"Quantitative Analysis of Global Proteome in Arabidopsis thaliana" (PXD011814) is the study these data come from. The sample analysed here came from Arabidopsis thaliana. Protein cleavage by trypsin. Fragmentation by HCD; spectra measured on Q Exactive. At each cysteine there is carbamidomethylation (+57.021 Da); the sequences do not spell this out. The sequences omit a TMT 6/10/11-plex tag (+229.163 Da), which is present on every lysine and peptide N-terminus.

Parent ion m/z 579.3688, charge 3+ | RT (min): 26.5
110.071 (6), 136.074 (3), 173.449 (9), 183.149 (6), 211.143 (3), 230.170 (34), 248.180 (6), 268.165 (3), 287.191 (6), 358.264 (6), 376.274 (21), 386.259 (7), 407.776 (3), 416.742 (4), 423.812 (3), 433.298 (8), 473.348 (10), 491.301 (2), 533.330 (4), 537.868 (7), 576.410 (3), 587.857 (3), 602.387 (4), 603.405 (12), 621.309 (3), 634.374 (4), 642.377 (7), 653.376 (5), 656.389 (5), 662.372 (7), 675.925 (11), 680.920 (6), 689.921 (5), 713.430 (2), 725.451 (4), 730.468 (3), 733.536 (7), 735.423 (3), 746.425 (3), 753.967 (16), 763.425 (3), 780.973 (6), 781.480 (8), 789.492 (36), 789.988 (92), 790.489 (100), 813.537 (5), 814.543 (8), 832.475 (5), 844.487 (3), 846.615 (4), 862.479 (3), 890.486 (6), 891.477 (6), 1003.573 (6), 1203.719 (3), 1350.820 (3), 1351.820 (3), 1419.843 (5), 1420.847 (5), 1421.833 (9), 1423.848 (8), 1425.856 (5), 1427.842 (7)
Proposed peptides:
1. GVFEEVIKK | 0.99
Formula: C73[13C]12H141N14[15N]3O20
Precursor error: -0.4 ppm
Intensity explained: 27%
Backbone bonds with an ion: 8 of 8
Measured neutral mass: 1735.085 Da
Order not shown by the fragments: none
Fragment assignments: tag ion at 230.170 | y_1 at 376.274 | y_7++ at 675.925 | y_4++ at 473.348 | y_5++ at 537.868 | b_4 at 662.372 | b_2 at 386.259 | y_2 at 733.536 | b_8++ at 680.920 | a_2 at 358.264 | b_6 at 890.486 | b_7 at 1003.573 | b_1 at 287.191 | y_6++ at 602.387 | y_3 at 846.615 | y_8++ at 725.451 | a_4 at 634.374 | b_3 at 533.330 | y_3++ at 423.812 | y_7 13C at 1351.820 | y_7 at 1350.820